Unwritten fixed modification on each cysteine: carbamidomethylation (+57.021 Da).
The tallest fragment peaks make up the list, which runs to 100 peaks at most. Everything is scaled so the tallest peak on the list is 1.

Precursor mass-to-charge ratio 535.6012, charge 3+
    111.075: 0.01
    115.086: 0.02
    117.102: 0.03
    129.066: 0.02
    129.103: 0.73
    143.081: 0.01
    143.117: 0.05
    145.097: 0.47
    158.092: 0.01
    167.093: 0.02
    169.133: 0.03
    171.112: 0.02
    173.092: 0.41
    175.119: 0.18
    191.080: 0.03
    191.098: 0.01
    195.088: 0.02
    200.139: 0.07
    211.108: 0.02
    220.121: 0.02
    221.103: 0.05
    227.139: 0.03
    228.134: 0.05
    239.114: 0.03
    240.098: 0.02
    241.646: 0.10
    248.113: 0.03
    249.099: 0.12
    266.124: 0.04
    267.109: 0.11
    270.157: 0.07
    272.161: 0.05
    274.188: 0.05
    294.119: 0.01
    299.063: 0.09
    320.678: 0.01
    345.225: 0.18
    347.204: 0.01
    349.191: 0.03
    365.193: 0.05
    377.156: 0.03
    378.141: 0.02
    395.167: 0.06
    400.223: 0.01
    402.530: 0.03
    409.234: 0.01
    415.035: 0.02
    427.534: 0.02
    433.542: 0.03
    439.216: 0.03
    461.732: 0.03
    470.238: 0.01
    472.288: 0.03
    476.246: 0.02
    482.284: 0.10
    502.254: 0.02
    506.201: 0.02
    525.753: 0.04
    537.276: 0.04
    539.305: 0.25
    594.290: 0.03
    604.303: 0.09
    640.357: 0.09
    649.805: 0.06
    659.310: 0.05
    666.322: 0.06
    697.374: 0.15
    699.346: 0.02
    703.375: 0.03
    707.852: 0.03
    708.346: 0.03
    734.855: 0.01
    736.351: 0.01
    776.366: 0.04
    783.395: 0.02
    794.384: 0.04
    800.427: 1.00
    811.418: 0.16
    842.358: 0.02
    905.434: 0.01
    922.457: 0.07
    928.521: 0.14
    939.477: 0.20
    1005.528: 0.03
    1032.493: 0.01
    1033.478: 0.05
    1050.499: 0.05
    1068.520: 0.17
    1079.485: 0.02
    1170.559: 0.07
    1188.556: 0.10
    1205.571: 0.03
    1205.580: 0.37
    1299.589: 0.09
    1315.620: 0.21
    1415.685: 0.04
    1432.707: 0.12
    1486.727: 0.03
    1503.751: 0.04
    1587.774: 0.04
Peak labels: y1 = 175.119 | y2 = 274.188 | y3 = 345.225 | y4 = 482.284 | y4++ = 241.646 | y5 = 539.305 | y5++ = 270.157 | y6 = 640.357 | y6++ = 320.678 | y7 = 697.374 | y7++ = 349.191 | y8 = 811.418 | y9 = 939.477 | y9++ = 470.238 | y10 = 1068.520 | y11 = 1205.580 | y13 = 1432.707 | y14 = 1503.751 | b2 = 173.092 | b3 = 272.161 | b4 = 400.223 | b5 = 537.276 | b6 = 666.322 | b7 = 794.384 | y1-NH3 = 158.092 | y9-NH3 = 922.457 | y9-NH3++ = 461.732 | y10-H2O++ = 525.753 | y11-NH3 = 1188.556 | y11-H2O++ = 594.290 | y12-H2O = 1315.620 | y13-NH3 = 1415.685 | y13-H2O++ = 707.852 | y13-NH3++ = 708.346 | y14-NH3 = 1486.727 | b7-H2O = 776.366 | a2 = 145.097 | internal AV-CO = 143.117 | internal GH-CO = 167.093 | internal AV = 171.112 | internal GH = 195.088 | internal VQ-CO = 200.139 | internal VQ = 228.134 | internal HE-CO = 239.114 | internal HE-H2O = 249.099 | internal QH = 266.124 | internal HE = 267.109 | internal VQH = 365.193 | internal QHE-H2O = 377.156 | internal QHE = 395.167
Best candidate: TAVQHEQNGTGHAVR, 99%
Modifications: none
Calculated monoisotopic mass: 1603.7815 Da
Precursor mass error: +0.2 ppm
Bonds covered: 14 of 14
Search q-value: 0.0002
Measured neutral mass: 1603.782 Da
Order taken from the database: none

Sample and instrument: Species: Streptomyces rimosus subsp. rimosus. Recorded for this sample: material: cells. The enzyme used for digestion was trypsin. Instrument for these spectra: Q Exactive HF. Fragment peaks have been charge-reduced to 1+ wherever their charge could be determined.